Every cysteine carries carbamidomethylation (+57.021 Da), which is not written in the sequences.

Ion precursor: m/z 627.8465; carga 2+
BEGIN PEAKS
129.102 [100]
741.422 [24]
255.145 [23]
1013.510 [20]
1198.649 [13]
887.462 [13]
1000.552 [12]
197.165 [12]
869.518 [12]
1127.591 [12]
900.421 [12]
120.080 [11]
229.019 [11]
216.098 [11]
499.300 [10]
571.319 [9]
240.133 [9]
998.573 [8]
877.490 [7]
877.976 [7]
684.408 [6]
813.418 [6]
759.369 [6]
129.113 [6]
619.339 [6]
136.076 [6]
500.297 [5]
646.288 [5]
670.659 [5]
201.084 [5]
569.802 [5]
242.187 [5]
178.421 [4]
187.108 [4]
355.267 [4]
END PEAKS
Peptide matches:
1. KILSCGEVIHV	90%
Modifications: only the fixed ones | Intensity explained: 23% | Cleavages seen: 4 of 10 | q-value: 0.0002 | Residues whose order the peaks leave open: K1-I2, S4-V8, H10-V11
Marked peaks:
* 255.145 = y2
* 900.421 = y8
* 1013.510 = y9
* 242.187 = b2
* 355.267 = b3
* 887.462 = b8
* 1000.552 = b9
* 619.339 = precursor-17^2+
Likely co-fragmented peptide: KSQVQIAEEKLEGRVAP, 3+, precursor 628.02. Ions: y2 187.108, y5 499.300, b5 571.319, b6 684.408, y7 741.422, y8 869.518, y11 1198.649

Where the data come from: The sample analysed here came from Homo sapiens. Sample details: material: frontal cortex; clinical group: Alzheimer's disease. The protease here was Lys-N. Peptides were fragmented with HCD and the spectra were recorded on Orbitrap Eclipse.